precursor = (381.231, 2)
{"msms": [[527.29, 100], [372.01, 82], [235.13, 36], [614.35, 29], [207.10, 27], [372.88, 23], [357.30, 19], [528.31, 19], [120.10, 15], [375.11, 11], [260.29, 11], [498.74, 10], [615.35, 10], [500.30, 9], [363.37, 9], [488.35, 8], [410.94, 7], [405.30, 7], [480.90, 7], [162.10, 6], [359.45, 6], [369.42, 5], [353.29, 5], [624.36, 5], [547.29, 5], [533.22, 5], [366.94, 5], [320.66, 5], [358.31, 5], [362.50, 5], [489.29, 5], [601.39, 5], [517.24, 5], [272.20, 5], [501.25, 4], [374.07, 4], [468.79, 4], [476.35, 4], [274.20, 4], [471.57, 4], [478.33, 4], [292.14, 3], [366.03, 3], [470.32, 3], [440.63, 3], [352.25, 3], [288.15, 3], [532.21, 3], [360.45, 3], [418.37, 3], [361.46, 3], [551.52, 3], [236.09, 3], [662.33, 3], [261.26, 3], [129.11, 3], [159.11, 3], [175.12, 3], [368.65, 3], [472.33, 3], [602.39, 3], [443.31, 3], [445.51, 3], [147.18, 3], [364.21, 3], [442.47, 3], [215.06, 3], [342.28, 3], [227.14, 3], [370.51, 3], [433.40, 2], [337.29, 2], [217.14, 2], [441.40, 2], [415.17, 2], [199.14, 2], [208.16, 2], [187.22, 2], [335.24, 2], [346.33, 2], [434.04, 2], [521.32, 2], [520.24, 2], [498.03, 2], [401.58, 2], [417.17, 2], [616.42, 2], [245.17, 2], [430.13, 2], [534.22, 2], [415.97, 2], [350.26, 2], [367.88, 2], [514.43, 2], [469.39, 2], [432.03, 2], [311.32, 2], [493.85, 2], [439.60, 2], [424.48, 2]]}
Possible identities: {"FSGIPLK": "high, 99%"}
Mods: none
Formula: C37H60N8O9
Theoretical neutral mass: 760.4483 Da
Bond coverage: 6 of 6
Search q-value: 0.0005
Measured neutral mass: 760.447 Da
Order not shown by the fragments: none
Fragment assignments:
| m/z | ion |
|---|---|
| 527.29 | y5 |
| 372.01 | p-H2O^2 |
| 235.13 | b2 |
| 614.35 | y6 |
| 207.10 | a2 |
| 357.30 | y3 |
| 528.31 | y5+i |
| 260.29 | y2 |
| 405.30 | b4 |
| 358.31 | y3+i |
| 274.20 | b3-H2O |
| 292.14 | b3 |
| 470.32 | y4 |
| 147.18 | y1 |
| 217.14 | b2-H2O |

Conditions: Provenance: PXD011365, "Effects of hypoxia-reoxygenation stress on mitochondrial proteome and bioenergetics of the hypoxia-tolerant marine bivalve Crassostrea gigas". Source organism: Magallana gigas. Experimental condition: material: gill mitochondria; extract: phosphoprotein-enriched mitochondrial proteins. Enzyme: trypsin. Fragment masses are of low resolution, good to about 0.5 m/z.